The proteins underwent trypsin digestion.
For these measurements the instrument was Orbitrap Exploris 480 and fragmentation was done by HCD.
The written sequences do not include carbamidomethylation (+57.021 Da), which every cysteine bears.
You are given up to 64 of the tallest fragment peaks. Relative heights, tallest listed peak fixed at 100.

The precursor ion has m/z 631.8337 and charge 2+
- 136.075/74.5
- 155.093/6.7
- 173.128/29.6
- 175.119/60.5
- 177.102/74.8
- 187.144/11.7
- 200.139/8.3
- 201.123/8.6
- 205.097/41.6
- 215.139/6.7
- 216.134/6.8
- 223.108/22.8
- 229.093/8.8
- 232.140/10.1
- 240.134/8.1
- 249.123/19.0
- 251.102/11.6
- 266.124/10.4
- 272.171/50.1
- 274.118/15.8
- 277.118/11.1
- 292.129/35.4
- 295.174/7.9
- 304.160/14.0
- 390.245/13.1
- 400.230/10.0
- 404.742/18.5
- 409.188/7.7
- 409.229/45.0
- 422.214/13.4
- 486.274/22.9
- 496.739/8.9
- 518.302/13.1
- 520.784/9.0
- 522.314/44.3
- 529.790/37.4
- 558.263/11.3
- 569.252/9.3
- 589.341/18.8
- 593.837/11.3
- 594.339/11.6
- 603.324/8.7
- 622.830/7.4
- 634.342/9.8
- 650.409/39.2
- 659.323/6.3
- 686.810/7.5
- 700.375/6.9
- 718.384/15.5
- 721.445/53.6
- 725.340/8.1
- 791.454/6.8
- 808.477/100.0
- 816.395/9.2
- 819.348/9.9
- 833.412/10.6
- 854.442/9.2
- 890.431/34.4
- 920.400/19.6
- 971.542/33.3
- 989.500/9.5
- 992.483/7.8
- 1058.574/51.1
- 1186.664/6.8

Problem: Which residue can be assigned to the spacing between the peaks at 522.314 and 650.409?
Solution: For a gap of 128.095, the match is lysine (K), with residue mass 128.095.

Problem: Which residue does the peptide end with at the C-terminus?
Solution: Arginine [R].

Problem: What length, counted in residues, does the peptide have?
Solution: Residue count: 11.

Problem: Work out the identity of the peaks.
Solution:
mz,ion
136.075,imm(Y)
175.119,y1
177.102,a2
200.139,internal AK
205.097,b2
223.108,internal SY-28
251.102,internal SY
272.171,y2
274.118,b3-18
292.129,b3
404.742,y7^2
409.229,y3
486.274,y8^2
520.784,y9-18^2
522.314,y4
529.790,y9^2
603.324,y10^2
622.830,precursor-18^2
650.409,y5
721.445,y6
791.454,y7-17
808.477,y7
854.442,b8
971.542,y8
1058.574,y9

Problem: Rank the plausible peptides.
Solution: GFSYSAKIHPR (confidence 0.99)

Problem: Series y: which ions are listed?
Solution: y1, y2, y3, y4, y5, y6, y7, y8, y9 and y10.

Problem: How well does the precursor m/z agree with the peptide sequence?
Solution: Against the calculated m/z of 631.8357, the error is -3.1 ppm.